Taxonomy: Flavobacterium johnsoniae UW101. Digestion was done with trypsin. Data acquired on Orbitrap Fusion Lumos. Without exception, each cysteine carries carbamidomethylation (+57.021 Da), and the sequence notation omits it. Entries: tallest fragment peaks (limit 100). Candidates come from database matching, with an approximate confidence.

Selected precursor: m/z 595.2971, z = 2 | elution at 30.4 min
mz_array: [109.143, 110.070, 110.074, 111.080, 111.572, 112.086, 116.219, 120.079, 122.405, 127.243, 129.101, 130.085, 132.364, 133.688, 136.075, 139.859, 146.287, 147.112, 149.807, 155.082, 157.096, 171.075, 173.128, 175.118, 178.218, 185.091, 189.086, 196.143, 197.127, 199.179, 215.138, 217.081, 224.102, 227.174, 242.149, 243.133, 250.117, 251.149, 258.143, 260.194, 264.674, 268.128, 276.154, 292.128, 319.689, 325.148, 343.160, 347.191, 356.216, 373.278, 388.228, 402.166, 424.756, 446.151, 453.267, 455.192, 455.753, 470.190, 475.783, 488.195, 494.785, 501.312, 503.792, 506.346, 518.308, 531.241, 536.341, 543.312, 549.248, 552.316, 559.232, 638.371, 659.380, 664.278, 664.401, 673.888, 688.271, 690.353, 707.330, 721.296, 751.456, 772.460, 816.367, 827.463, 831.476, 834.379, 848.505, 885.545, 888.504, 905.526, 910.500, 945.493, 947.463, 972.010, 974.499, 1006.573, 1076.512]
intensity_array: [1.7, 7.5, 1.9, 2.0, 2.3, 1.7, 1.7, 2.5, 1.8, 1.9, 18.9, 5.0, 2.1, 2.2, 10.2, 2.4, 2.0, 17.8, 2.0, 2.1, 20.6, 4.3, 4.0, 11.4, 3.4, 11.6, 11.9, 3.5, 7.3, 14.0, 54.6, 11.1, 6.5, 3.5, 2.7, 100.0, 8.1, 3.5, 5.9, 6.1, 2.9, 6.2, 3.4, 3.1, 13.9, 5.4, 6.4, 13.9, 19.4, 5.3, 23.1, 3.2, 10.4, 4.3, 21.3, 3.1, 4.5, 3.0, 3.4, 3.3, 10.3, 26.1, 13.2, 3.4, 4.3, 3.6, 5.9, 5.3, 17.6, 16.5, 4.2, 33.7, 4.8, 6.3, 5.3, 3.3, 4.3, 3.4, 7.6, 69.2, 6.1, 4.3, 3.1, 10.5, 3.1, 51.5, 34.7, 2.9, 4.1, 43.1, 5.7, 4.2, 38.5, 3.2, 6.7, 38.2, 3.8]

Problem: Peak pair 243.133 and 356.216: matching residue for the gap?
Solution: The distance between the peaks is 113.083, which fits the residue mass of leucine or isoleucine (L/I), 113.084.

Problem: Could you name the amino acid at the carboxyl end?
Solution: K (lysine).

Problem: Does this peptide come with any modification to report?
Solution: The answer is no.

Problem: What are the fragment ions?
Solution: 129.10 = y1-18, 130.09 = y1-17, 147.11 = y1, 215.14 = a2, 243.13 = b2, 258.14 = y2-18, 276.15 = y2, 347.19 = y3, 356.22 = b3, 531.24 = y5-18, 549.25 = y5, 664.28 = y6, 721.30 = y7, 816.37 = y8-18, 834.38 = y8, 947.46 = y9, 1076.51 = y10

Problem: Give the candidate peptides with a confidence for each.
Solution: LEILGDSDAEK - confident, 99%
Probable second peptide in the scan: SEM[Oxidation]YQYLLK/2 at m/z 595.79, with 217.08 = b2, 260.19 = y2, 373.28 = y3, 536.34 = y4, 664.40 = y5, 827.46 = y6, 974.50 = y7